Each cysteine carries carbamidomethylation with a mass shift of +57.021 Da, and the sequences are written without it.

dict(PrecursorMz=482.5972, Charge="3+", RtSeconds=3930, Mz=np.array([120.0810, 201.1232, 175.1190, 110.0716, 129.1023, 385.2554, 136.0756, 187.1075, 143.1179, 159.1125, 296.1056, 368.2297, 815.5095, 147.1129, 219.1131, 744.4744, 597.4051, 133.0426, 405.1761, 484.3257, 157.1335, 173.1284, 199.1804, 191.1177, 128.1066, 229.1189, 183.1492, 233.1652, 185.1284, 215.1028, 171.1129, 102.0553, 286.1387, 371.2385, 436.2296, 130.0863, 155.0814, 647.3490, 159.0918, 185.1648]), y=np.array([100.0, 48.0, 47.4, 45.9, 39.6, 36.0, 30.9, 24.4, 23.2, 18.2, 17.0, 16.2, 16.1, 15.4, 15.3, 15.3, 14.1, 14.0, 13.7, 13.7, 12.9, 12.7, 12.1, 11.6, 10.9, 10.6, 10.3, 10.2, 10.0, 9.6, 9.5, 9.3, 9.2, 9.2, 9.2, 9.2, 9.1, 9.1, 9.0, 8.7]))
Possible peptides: {"CYGLHAFIVPIR": "99%"}
PTMs: only the fixed ones
Calculated mass: 1444.7649 Da
Intensity explained: 56%
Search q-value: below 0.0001
Measured neutral mass: 1444.770 Da
Peaks accounted for: F immonium (120.0810), y1 (175.1190), H immonium (110.0716), y3 (385.2554), Y immonium (136.0756), int GL-CO (143.1179), a2 (296.1056), y3-NH3 (368.2297), y7 (815.5095), int AF (219.1131), y6 (744.4744), y5 (597.4051), a1 (133.0426), y4 (484.3257), int AF-CO (191.1177), int GL (171.1129)

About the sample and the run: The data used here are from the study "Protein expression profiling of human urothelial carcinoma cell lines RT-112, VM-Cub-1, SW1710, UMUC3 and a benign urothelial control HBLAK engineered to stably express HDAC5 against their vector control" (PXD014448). The biological source of the sample is Homo sapiens. Peptides were generated by digestion with trypsin. The instrument was Q Exactive, and the fragmentation method was HCD.